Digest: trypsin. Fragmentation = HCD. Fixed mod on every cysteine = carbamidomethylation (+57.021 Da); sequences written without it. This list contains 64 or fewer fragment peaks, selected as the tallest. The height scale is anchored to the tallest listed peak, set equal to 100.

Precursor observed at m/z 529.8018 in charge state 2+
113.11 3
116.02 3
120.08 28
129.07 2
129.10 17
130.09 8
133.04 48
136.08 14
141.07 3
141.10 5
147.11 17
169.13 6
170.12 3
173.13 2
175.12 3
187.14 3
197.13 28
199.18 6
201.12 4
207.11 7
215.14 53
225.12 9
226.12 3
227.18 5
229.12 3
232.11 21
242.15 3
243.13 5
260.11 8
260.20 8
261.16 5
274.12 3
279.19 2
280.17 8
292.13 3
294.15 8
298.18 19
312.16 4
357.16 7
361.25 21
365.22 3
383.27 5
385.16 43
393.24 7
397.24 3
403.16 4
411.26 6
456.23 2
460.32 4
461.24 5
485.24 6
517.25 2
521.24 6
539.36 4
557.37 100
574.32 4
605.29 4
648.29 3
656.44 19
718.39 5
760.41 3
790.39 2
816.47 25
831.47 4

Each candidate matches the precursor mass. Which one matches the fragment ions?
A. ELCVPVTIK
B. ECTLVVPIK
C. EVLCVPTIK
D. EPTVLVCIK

A, i.e. ELCVPVTIK.

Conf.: very strong, 99%
Fragment annotation:
147.11,y1
260.20,y2
361.25,y3
460.32,y4
557.37,y5
279.19,y5^2
656.44,y6
816.47,y7
243.13,b2
403.16,b3
129.10,y1-H2O
130.09,y1-NH3
539.36,y5-H2O
225.12,b2-H2O
385.16,b3-H2O
215.14,a2
169.13,internal VP-CO
173.13,internal VT-CO
197.13,internal VP
201.12,internal VT
232.11,internal CV-CO
260.11,internal CV
274.12,internal LC
280.17,internal PVT-H2O
298.18,internal PVT
357.16,internal CVP
411.26,internal PVTI
456.23,internal CVPV
133.04,imm C(cam)
Further peaks fit a co-eluting peptide: KCLDMFSELAENK, charge 3, m/z 528.92; its peaks: y2 261.16, y4 461.24, b4 517.25, y5 574.32, b5 648.29